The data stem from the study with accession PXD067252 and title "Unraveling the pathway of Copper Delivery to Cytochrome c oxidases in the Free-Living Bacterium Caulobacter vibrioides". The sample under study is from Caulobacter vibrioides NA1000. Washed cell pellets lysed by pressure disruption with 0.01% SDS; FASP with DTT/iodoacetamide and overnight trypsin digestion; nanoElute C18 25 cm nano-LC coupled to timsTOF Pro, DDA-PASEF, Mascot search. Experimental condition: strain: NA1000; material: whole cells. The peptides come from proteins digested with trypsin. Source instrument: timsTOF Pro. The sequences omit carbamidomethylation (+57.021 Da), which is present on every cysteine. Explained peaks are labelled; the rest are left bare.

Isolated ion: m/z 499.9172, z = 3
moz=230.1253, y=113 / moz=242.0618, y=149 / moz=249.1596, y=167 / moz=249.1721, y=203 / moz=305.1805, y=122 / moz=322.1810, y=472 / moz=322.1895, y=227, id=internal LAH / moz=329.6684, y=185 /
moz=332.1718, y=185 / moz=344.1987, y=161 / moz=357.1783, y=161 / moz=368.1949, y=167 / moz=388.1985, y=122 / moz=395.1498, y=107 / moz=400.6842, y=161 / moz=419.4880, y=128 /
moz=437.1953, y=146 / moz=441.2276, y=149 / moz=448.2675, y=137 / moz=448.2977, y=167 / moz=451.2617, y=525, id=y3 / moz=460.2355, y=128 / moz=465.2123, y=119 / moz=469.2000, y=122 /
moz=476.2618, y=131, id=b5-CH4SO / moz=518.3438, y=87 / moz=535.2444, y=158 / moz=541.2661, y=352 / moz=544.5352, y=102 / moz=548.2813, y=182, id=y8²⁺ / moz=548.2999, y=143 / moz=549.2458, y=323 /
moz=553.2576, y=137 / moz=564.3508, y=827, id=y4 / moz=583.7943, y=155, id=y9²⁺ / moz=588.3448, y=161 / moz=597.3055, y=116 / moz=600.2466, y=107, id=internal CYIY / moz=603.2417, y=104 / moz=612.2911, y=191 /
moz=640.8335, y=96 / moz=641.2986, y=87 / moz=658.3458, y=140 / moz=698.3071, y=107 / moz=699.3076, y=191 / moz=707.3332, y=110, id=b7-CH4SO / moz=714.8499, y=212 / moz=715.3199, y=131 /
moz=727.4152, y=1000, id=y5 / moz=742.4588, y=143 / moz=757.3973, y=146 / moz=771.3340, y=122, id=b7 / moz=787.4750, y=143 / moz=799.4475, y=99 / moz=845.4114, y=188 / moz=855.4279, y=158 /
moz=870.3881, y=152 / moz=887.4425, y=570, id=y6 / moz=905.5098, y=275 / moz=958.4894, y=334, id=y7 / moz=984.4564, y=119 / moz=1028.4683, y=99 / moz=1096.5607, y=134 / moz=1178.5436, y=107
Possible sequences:
1. AM(+15.99)LAHACYIYIR (0.99)
Molecular formula: C67H104N18O17S2
Calculated monoisotopic mass: 1496.7268 Da
Precursor mass error: +2.0 ppm
Share of listed intensity explained: 34%
Precursor neutral mass: 1496.730 Da
Residues whose order the peaks leave open: A1-L3, Y10-R12